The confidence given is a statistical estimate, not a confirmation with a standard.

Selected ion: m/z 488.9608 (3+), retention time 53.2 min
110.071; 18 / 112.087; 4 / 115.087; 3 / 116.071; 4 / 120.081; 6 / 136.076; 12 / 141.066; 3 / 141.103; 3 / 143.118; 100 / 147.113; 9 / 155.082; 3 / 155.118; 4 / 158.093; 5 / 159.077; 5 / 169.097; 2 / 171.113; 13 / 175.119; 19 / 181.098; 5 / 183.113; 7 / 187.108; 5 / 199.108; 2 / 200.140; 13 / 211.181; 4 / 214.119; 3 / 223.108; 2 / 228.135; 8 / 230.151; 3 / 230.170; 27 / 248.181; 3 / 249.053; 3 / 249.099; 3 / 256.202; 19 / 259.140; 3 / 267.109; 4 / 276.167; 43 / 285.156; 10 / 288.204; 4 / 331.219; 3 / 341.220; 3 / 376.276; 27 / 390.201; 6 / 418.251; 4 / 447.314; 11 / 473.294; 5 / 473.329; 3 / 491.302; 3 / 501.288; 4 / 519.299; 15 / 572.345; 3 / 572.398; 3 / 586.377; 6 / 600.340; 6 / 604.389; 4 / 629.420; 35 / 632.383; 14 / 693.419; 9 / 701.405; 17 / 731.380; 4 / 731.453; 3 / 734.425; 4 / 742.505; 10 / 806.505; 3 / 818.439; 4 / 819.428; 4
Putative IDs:
- (+229.16)-TSTLVTGEAK(+229.16) - 0.90
Modifications: a TMT 6/10/11-plex tag on the N-terminus and a TMT 6/10/11-plex tag on K10 | Molecular formula: C58[13C]8H115N13[15N]2O21 | Theoretical neutral mass: 1463.8601 Da | Intensity explained: 20% | Bonds covered: 7 of 9 | Species: Drosophila melanogaster | Precursor neutral mass: 1463.861 Da | Residues the ladder does not order: T6-E8
Fragment ions: 230.170 is cleaved tag, 331.219 is b1, 376.276 is y1, 418.251 is b2, 447.314 is y2, 491.302 is a3, 501.288 is b3-H2O, 519.299 is b3, 604.389 is a4, 632.383 is b4, 731.453 is b5, 734.425 is y5

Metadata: The sample analysed here came from Drosophila melanogaster. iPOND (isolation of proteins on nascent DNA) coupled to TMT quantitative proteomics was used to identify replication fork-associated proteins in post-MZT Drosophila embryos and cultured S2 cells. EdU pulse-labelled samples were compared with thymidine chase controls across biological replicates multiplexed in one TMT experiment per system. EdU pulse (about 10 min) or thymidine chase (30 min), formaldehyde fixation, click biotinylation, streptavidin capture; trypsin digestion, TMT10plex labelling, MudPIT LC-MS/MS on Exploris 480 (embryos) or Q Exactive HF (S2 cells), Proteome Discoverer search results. Conditions of this sample: extract: iPOND streptavidin pull-down of EdU-labelled nascent chromatin; multiplexed conditions: EdU pulse and thymidine chase replicates. For digestion, trypsin was used. Method used for fragmentation: HCD.